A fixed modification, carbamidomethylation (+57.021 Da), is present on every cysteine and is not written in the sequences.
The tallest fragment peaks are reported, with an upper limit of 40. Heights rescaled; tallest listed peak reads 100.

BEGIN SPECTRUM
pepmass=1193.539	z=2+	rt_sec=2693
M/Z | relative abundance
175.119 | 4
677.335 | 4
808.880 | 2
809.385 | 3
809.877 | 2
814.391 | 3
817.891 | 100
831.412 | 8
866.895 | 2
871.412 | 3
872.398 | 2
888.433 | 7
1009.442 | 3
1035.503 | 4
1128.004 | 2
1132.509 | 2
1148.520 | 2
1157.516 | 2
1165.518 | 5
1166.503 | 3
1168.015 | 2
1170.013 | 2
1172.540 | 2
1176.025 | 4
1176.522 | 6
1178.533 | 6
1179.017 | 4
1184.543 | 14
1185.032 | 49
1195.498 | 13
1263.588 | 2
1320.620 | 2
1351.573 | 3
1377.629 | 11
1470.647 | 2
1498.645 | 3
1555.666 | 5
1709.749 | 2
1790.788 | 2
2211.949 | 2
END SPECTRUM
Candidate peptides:
  GGNFGFGDSR[Methyl]GGGGNFGPGPGSNFR [high]
Mods: methylation on R10
Monoisotopic mass: 2385.0635 Da
Cleavages seen: 9 of 24
Protein's organism: Homo sapiens
Observed mass: 2385.063 Da
Residues whose order the peaks leave open: G1-D8, S9-R10, G13-N15, P18-G19, P20-F24
Assigned peaks: y17++ (817.891), prec-NH3++ (1185.032), prec-H2O++ (1184.543), y15 (1377.629), y8 (831.412), y9 (888.433), b17 (1555.666), y6 (677.335), y1 (175.119), y10 (1035.503), y17-NH3++ (809.385), b10 (1009.442), b16 (1498.645), y9-NH3 (871.412), b15 (1351.573), y8-NH3 (814.391), y18-NH3++ (866.895), y14 (1320.620), y17-H2O++ (808.880), y13 (1263.588), a16 (1470.647), b19 (1709.749), y11-NH3 (1132.509), y23-NH3++ (1128.004), b24 (2211.949)

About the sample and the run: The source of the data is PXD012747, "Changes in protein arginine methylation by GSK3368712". The sample was taken from Homo sapiens. The study asks how inhibiting Type I protein arginine methyltransferases with GSK3368712 changes arginine methylation in cancer cell lines. Cells were treated with DMSO, GSK3368712, the PRMT5 inhibitor GSK3203591 or both for 4 days. Methylated peptides were enriched with antibodies against monomethyl, asymmetric dimethyl and symmetric dimethyl arginine. Digestion of the proteins employed trypsin. Frag. method: HCD.